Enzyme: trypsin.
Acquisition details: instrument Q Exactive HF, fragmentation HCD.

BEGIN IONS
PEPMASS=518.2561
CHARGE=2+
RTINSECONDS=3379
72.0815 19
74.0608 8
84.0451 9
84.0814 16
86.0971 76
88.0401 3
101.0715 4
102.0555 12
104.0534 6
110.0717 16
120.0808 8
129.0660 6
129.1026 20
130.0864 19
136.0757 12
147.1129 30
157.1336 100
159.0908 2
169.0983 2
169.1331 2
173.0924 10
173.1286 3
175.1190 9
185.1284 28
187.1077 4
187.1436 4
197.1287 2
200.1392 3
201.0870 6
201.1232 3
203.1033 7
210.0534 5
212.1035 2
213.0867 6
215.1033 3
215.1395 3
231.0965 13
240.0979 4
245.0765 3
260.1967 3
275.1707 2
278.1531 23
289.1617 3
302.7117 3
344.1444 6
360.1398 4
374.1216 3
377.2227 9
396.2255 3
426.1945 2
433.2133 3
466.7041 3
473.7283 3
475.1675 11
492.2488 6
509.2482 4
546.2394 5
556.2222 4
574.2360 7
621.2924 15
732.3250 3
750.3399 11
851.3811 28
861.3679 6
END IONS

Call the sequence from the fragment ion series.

The precursor ion (m/z 518.2561, charge 2+) has a neutral mass of 1034.498 Da.

For the y series, read from the C-terminus and start from water plus a proton (19.018):
y1 147.1129: +128.0951 = K
y2 278.1531: +131.0402 = M
y3 377.2227: +99.0696 = V
y4 492.2488: +115.0261 = D
y5 621.2924: +129.0436 = E
y6 750.3399: +129.0475 = E
y7 851.3811: +101.0412 = T
From the last y ion up to MH+: 184.12 = a gap that may be A + L/I (this step gives no order)

Combined: {184.12}TEEDVMK. These steps give only the mass of each gap.

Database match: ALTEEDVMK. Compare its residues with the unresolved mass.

The gap of 184.12 is AL, calculated 184.121.
Its calculated mass is 1034.495 Da, and the precursor gives 1034.498.

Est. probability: 99%
Matched peaks: 147.11 y1, 278.15 y2, 377.22 y3, 492.25 y4, 621.29 y5, 750.34 y6, 851.38 y7, 426.19 y7^2+, 185.13 b2, 129.10 y1-H2O, 130.09 y1-NH3, 732.33 y6-H2O, 473.73 y8-H2O^2+, 157.13 a2, 509.25 prec-H2O^2+, 187.11 internal DV-CO, 187.14 internal LT-CO, 197.13 internal LT-H2O, 203.10 internal TE-CO, 213.09 internal TE-H2O, 215.10 internal DV, 215.14 internal LT, 231.10 internal TE, 245.08 internal ED, 344.14 internal EDV, 360.14 internal TEE, 374.12 internal EED, 475.17 internal TEED, 72.08 immonium V, 74.06 immonium T, 84.05 immonium E-H2O, 84.08 immonium K-NH3, 86.10 immonium L/I, 88.04 immonium D, 102.06 immonium E, 104.05 immonium M